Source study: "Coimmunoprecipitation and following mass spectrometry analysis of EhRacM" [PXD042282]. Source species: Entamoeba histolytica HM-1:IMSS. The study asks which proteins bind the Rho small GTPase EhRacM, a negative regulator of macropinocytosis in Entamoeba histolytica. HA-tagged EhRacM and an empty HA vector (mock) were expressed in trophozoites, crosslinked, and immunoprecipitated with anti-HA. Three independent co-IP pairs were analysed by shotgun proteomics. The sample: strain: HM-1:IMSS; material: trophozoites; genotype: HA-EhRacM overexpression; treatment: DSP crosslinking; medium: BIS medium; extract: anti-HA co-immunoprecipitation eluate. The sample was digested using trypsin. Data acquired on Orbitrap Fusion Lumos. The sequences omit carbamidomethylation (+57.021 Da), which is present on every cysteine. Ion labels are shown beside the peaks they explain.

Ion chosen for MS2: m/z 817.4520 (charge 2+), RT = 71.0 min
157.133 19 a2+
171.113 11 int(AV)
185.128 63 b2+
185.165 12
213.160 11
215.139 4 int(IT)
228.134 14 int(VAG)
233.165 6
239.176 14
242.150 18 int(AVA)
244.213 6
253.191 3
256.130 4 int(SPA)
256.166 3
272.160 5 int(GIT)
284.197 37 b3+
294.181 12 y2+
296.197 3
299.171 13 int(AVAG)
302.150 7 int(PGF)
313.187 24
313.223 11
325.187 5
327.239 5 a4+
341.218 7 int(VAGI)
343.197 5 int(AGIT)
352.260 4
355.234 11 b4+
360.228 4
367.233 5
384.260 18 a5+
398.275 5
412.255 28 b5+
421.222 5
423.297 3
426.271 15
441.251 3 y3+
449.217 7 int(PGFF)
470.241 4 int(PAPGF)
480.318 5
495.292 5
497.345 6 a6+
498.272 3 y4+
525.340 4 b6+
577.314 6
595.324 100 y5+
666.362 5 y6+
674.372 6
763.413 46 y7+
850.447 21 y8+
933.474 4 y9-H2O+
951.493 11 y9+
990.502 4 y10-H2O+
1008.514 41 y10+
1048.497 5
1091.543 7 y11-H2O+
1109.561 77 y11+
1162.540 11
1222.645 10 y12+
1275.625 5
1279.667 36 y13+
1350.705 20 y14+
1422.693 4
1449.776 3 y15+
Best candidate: IAVAGITGTSPAPGFFK
Match probability: 0.99
Lower-ranked matches: none
PTMs: none
Chemical formula: C77H120N18O21
Mass error: +1.2 ppm
Matched intensity: 79%
Source protein: Actin-related protein 2/3 complex subunit 4 (EHI_030820, C4LSV0)
Neutral mass: 1632.889 Da
Likely co-fragmented peptide: VIFLNDCVGEEVIK, 2+, precursor 817.93. Ions: b2+ 213.160, b3+ 360.228, y6+ 674.372, y9+ 1048.497, y10+ 1162.540, y11+ 1275.625, y12+ 1422.693